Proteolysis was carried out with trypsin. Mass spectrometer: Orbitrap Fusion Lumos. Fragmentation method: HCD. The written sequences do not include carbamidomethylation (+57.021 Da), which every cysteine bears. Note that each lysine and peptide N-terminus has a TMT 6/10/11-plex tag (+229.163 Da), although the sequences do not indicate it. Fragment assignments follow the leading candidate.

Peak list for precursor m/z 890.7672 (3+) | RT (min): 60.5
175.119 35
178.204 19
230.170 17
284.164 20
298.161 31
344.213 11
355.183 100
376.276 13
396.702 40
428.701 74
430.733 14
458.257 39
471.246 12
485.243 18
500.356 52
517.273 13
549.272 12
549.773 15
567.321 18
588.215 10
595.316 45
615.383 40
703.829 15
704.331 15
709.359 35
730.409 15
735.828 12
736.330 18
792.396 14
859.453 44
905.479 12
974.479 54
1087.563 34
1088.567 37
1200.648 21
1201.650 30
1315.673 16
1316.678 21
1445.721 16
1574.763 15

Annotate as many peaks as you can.
175.119 -> y1 +R; 500.356 -> y4 +ILV; 615.383 -> y5 +D; 730.409 -> y6 +D; 859.453 -> y7 +E; 974.479 -> y8 +D; 1087.563 -> y9 +I; 1200.648 -> y10 +L; 1315.673 -> y11 +D; 344.213 -> b1 +N; 458.257 -> b2 +N; 595.316 -> b3 +H; 298.161 -> b3++; 709.359 -> b4 +N; 355.183 -> b4++; 428.701 -> b5++ +M(ox); 485.243 -> b6++ +L; 549.272 -> b7++ +Q; 735.828 -> b10++ +EED; 792.396 -> b5-CH4SO; 905.479 -> b6-CH4SO; 567.321 -> a3; 471.246 -> int(EDLI); 230.170 -> whole tag; 549.773 -> b7++ 13C; 736.330 -> b10++ 13C; 1088.567 -> y9 13C; 1201.650 -> y10 13C; 1316.678 -> y11 13C

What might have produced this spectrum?
NNHNM(ox)LQEEDLIDEDDILVR (0.99)

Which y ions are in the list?
y1, y4, y5, y6, y7, y8, y9, y10 and y11.

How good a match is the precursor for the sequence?
-0.3 ppm, based on a calculated m/z of 890.7675.

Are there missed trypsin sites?
Missed cleavages: none.

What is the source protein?
Complement C4-B (C4b, P01029), residues 754 to 773.